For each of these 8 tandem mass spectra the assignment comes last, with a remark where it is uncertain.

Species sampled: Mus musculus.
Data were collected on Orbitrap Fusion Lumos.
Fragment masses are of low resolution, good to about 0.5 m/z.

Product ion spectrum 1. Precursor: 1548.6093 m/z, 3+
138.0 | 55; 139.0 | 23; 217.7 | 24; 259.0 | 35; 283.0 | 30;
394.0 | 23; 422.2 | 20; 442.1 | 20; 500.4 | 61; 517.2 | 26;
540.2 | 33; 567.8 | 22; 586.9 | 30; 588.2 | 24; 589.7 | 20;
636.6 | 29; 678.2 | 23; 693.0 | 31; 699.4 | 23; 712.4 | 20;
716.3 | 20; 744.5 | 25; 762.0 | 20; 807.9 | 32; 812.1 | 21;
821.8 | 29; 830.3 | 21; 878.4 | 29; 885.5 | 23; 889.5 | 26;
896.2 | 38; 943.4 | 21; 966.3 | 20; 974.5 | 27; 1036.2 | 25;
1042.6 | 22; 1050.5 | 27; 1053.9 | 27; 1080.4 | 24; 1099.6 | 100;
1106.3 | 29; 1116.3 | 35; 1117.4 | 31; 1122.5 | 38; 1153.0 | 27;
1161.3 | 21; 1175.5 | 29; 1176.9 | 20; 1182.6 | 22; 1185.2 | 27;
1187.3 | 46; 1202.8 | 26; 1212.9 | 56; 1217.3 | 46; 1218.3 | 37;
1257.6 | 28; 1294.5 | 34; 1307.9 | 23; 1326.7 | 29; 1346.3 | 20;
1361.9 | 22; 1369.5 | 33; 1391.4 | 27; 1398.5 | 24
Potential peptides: no peptide assigned

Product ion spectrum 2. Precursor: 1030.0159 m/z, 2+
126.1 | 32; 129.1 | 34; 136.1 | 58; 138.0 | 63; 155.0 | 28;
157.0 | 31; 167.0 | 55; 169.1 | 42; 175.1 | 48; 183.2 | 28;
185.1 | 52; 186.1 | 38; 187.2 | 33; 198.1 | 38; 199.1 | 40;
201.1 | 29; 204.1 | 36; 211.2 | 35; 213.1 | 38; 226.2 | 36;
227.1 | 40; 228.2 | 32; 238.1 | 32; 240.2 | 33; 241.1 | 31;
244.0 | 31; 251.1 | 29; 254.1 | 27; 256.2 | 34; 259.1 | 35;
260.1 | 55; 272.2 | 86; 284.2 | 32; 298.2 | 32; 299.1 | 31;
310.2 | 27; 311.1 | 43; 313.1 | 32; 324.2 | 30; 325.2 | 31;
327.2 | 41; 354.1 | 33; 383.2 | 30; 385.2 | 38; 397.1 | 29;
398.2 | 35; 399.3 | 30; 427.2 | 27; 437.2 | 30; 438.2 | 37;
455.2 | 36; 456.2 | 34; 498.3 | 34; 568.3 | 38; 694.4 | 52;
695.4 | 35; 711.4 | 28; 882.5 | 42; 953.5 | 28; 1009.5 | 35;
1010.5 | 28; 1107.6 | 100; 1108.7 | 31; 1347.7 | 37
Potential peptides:
1) DGTGLGLGGGS[Phospho]PGASTPVLLPR [85%]
Matched intensity: 25%
Protein: FHF complex subunit HOOK-interacting protein 1B (Fhip1b, Q3U2I3)
Protein positions: 890-911
Order not shown by the fragments: D1-S11, P12-G13, S15-T16, P17-V18
What each peak is: [(155.0, "b2-18"), (175.1, "y1"), (254.1, "y2-18"), (272.2, "y2"), (313.1, "b4-18"), (385.2, "y3"), (498.3, "y4"), (694.4, "y6"), (711.4, "b9-17"), (882.5, "y8"), (953.5, "y9"), (1107.6, "y11"), (1108.7, "y11 M+1"), (1347.7, "y15-98 or b16-18")]

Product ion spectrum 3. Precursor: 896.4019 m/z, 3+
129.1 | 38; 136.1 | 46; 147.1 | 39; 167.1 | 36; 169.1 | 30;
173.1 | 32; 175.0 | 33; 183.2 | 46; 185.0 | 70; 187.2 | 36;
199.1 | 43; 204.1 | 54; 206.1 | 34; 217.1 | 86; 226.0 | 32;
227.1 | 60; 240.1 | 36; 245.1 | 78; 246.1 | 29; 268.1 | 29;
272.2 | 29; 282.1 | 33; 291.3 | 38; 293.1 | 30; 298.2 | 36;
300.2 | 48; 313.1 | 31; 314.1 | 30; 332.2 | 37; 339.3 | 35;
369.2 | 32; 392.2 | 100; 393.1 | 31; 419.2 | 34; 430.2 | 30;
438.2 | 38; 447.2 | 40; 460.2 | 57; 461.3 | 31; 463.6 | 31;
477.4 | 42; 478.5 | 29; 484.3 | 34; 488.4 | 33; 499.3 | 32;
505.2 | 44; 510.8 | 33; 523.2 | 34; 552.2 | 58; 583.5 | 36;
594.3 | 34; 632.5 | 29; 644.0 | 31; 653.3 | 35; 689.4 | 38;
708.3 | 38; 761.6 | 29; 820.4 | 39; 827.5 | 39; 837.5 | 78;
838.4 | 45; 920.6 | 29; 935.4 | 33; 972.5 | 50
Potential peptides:
1) SDPFFILPSFQSESST[Phospho]PSTGGFSGK [60%]
2) SDPFFILPSFQSES[Phospho]STPSTGGFSGK [15%]
3) SDPFFILPSFQSESS[Phospho]TPSTGGFSGK [10%]
4) SDPFFILPSFQS[Phospho]ESSTPSTGGFSGK [10%]
The fragments leave the site open.
Protein: Brefeldin A-inhibited guanine nucleotide-exchange protein 3 (Arfgef3, Q3UGY8)
Protein positions: 1929-1953
What each peak is (top candidate): [(129.1, "y1-18"), (147.1, "y1"), (175.0, "a2"), (204.1, "y2"), (272.2, "a3"), (291.3, "y3"), (300.2, "b3"), (438.2, "y4"), (447.2, "b4"), (552.2, "y6"), (594.3, "b5"), (653.3, "y7"), (820.4, "b7"), (837.5, "y9"), (838.4, "y9 M+1")]

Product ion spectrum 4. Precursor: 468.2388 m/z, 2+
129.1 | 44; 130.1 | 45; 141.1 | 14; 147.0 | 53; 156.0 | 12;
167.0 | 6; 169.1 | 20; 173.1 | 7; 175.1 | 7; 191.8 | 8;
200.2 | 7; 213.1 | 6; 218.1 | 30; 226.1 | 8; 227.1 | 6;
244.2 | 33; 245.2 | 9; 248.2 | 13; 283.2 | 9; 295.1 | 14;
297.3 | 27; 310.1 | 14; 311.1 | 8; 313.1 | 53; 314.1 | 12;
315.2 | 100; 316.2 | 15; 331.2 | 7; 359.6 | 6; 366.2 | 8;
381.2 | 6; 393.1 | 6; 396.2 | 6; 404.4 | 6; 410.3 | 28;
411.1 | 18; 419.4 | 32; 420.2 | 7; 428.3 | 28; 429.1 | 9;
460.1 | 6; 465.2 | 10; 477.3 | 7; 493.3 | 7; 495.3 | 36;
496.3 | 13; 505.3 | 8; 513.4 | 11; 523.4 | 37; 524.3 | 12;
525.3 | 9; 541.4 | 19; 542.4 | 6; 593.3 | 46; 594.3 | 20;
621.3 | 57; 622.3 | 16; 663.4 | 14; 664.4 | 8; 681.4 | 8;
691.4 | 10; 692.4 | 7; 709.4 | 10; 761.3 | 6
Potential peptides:
1) RSS[Phospho]PLPAK [85%]
2) RS[Phospho]SPLPAK [15%]
The fragments leave the site open.
Matched intensity: 59%
Protein: BAI1-associated protein 3 (Baiap3, Q80TT2)
Protein positions: 213-220
Order not shown by the fragments: R1-S2
What each peak is (top candidate): [(129.1, "a1"), (130.1, "y1-17"), (147.0, "y1"), (200.2, "y2-18"), (218.1, "y2"), (226.1, "b2-18"), (244.2, "b2"), (297.3, "y3-18"), (313.1, "b3-98"), (315.2, "y3"), (393.1, "b3-18"), (410.3, "b4-98 or y4-18"), (411.1, "b3"), (419.4, "p-98^2"), (428.3, "y4"), (523.4, "b5-98"), (524.3, "b5-98 M+1"), (525.3, "y5"), (621.3, "b5"), (622.3, "b5 M+1"), (681.4, "y7-98"), (691.4, "b7-98")]

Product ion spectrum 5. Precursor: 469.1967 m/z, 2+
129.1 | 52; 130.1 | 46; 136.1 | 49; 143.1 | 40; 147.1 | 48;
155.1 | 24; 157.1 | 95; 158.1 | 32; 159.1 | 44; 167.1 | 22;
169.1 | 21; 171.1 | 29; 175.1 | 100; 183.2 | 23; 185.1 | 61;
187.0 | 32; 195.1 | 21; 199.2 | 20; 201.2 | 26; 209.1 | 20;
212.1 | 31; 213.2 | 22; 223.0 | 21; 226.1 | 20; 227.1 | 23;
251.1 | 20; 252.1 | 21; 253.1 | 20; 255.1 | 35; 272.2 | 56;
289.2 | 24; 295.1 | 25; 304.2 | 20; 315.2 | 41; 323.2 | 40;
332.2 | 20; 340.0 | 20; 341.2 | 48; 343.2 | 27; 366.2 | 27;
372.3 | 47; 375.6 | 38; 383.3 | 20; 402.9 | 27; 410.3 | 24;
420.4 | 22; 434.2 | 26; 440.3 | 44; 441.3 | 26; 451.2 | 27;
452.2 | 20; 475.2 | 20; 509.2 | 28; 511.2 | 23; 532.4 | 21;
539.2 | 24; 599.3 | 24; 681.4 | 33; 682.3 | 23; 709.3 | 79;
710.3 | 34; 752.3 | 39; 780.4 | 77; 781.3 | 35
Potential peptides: no reliable match

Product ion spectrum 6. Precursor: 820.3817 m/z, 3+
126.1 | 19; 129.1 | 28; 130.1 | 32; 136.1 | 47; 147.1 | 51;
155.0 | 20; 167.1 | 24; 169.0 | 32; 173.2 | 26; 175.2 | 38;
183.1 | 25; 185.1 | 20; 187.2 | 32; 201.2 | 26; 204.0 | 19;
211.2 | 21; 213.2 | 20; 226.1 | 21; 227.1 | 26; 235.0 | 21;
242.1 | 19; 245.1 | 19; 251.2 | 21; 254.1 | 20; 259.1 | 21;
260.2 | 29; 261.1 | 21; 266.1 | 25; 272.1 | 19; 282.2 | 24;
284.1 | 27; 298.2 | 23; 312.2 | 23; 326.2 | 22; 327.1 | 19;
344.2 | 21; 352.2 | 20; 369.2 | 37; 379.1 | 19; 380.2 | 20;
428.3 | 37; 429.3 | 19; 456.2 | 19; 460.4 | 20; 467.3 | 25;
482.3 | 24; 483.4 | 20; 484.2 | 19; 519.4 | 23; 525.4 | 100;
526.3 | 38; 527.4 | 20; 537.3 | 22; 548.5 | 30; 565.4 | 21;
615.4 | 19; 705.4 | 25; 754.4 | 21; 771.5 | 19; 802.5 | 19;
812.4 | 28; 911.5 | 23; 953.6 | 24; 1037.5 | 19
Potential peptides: unknown

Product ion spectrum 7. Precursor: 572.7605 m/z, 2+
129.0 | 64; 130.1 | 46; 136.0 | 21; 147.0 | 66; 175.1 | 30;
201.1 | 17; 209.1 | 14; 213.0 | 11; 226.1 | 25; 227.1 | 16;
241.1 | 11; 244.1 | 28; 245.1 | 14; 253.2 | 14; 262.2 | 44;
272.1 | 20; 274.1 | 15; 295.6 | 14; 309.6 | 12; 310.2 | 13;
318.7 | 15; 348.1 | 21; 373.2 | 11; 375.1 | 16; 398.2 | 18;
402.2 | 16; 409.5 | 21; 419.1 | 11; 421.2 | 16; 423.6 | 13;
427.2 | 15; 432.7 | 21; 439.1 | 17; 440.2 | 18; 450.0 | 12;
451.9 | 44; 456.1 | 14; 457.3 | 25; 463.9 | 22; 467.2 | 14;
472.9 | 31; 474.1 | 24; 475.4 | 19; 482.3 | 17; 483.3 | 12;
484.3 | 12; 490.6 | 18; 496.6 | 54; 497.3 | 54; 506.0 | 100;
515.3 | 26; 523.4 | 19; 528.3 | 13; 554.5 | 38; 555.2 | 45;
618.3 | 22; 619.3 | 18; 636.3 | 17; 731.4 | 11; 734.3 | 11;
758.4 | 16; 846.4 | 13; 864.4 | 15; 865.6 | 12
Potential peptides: no confident match

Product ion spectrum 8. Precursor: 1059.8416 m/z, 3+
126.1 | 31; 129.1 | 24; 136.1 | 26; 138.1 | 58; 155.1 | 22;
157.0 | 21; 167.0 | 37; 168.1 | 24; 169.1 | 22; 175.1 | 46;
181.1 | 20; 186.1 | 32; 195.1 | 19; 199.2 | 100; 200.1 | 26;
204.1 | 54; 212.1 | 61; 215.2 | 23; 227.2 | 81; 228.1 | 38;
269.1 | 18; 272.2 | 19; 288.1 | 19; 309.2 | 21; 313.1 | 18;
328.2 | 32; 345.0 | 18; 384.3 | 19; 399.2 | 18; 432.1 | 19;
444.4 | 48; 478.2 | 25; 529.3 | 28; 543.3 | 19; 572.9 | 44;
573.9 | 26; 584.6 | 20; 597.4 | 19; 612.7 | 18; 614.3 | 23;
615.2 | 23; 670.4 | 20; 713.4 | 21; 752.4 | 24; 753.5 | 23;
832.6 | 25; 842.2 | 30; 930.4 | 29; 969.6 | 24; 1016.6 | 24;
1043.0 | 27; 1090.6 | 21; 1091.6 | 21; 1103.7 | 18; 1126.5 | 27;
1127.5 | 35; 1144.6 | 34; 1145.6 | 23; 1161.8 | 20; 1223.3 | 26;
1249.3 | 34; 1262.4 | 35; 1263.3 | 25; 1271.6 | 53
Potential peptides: unidentified